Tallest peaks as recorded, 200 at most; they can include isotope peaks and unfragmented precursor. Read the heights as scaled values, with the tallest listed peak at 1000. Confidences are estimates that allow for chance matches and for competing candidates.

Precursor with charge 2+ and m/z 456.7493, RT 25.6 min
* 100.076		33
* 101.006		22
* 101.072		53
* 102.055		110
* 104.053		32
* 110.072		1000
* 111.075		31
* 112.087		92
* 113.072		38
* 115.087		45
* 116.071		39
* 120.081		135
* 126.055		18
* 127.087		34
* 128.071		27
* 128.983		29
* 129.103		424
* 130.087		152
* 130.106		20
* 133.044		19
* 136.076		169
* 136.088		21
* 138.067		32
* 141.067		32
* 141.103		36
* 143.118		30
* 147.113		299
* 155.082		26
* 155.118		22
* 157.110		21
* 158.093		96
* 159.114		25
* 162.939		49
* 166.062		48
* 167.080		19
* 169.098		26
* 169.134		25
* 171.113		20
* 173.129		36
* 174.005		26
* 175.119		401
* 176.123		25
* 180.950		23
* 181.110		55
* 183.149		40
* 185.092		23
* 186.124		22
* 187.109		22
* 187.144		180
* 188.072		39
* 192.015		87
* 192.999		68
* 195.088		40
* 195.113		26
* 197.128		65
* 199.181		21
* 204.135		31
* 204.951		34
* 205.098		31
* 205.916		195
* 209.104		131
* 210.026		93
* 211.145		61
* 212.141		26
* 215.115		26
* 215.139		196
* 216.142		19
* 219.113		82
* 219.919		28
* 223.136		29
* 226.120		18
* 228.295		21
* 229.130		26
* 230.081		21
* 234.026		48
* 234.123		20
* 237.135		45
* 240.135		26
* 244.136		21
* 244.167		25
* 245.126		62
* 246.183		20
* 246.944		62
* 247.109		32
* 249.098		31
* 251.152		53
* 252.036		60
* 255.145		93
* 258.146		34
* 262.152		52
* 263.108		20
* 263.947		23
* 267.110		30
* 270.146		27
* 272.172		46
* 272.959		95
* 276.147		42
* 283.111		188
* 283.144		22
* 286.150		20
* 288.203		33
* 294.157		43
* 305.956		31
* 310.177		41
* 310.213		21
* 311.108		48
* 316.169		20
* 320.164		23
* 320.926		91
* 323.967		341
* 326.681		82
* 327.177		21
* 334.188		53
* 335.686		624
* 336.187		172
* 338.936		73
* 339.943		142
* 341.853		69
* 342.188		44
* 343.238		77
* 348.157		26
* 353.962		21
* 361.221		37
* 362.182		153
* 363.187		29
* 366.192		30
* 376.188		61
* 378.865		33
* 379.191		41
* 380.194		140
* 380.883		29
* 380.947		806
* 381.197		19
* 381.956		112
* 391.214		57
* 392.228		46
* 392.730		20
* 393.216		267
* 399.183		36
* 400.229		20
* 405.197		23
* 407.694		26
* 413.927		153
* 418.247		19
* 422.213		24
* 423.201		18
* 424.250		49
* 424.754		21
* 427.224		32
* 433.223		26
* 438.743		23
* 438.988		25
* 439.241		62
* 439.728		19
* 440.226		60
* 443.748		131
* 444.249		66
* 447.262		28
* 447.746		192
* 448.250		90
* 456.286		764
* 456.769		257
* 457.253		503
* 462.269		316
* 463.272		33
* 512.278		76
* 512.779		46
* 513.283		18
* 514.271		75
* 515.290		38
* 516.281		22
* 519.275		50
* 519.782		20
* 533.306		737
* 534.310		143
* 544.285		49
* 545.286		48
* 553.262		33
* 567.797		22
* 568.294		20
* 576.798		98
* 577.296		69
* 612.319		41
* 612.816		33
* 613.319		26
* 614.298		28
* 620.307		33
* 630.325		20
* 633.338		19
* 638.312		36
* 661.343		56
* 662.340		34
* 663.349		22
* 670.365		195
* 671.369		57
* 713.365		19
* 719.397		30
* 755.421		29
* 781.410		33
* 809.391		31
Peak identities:
102.055,a1
110.072,imm(H)
111.075,imm(H) isotope
112.087,imm(R-17)
157.110,y1-18
158.093,y1-17
175.119,y1
176.123,y1 isotope
215.139,a2
216.142,a2 isotope
226.120,b4^2+
245.126,y2-17
262.152,y2
326.681,y6-18^2+
327.177,y6-17^2+
335.686,y6^2+
336.187,y6^2+ isotope
361.221,y3
362.182,b3-18
363.187,b3-18 isotope
380.194,b3
381.197,b3 isotope
392.228,y7^2+
392.730,y7^2+ isotope
433.223,b4-18
447.746,precursor-18^2+
448.250,precursor-18^2+ isotope
462.269,y4
463.272,y4 isotope
515.290,y5-18
516.281,y5-17
533.306,y5
534.310,y5 isotope
633.338,b6-18
670.365,y6
671.369,y6 isotope
Best hit: ELHATVSR (prob. 99%)
Calculated monoisotopic mass: 911.4825 Da
Matched intensity: 33%
Backbone bonds with an ion: 7 of 7
From protein: RING-Gid-type domain-containing protein (A0A8R2M467)
Protein positions: 80-87
Taxon: Bombyx mori
Precursor neutral mass: 911.484 Da
Order not shown by the fragments: none

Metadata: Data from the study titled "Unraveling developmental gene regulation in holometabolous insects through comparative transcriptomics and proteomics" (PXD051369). Origin (species): Bombyx mori. Sample conditions: material: whole animal; time: pupa, day 3 post-pupation; stage: pupa. Proteolytic enzyme: trypsin. Acquisition: HCD on Orbitrap Exploris 480.